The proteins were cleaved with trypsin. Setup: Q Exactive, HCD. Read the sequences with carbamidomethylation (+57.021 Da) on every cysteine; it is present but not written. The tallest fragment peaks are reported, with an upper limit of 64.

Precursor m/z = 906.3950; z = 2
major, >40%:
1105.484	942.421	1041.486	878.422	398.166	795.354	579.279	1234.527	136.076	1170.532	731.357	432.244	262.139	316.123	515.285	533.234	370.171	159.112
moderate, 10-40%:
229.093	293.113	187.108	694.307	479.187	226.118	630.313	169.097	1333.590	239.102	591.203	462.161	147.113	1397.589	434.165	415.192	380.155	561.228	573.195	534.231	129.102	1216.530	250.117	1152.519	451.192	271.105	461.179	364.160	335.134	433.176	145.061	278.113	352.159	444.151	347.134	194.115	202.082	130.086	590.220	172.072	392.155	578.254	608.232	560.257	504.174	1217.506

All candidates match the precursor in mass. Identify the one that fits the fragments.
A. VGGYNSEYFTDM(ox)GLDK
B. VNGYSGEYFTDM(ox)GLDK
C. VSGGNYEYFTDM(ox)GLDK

C

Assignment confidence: 99%
Interpreted peaks:
1105.484 → y9
942.421 → y8
1041.486 → y9-CH4SO
878.422 → y8-CH4SO
398.166 → b5-NH3
795.354 → y7
579.279 → y5
1234.527 → y10
136.076 → Y immonium
1170.532 → y10-CH4SO
731.357 → y7-CH4SO
432.244 → y4
262.139 → y2
316.123 → internal SGGN
159.112 → a2
229.093 → internal GGN
293.113 → internal YE
187.108 → b2
694.307 → y6
226.118 → b3-H2O
169.097 → b2-H2O
1333.590 → y11-CH4SO
147.113 → y1
1397.589 → y11
415.192 → b5
561.228 → b6-NH3
129.102 → y1-H2O
250.117 → internal NY-CO
335.134 → internal GNY
433.176 → internal DM(ox)GL
145.061 → internal SG
278.113 → internal NY
202.082 → internal SGG
130.086 → y1-NH3
172.072 → internal GN
392.155 → internal GGNY
578.254 → b6
1217.506 → y10-NH3